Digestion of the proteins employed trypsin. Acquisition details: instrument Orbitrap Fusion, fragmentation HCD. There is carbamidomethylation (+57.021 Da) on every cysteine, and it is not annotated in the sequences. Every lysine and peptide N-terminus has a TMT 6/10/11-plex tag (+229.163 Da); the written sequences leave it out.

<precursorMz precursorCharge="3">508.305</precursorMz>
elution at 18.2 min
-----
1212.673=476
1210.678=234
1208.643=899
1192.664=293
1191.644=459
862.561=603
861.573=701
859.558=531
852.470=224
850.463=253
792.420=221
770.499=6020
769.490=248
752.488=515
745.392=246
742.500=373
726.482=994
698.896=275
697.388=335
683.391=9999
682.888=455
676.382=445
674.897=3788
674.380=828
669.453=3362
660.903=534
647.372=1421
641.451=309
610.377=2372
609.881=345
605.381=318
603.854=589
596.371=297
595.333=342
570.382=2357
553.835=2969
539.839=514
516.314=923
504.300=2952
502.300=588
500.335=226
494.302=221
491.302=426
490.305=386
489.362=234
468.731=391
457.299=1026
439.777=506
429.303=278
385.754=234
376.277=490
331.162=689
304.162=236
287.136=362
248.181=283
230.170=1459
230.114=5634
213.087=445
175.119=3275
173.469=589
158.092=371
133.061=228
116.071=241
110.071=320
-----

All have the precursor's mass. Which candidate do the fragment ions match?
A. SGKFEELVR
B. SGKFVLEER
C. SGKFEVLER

C fits best.

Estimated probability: 0.99
Marked peaks: 175.12 (y1+); 304.16 (y2+); 516.31 (y4+); 792.42 (y6+); 603.85 (y8++); 439.78 (b4++); 504.30 (b5++); 553.84 (b6++); 610.38 (b7++); 674.90 (b8++); 158.09 (y1-NH3+); 287.14 (y2-NH3+); 502.30 (prec-H2O+++); 230.17 (tag ion)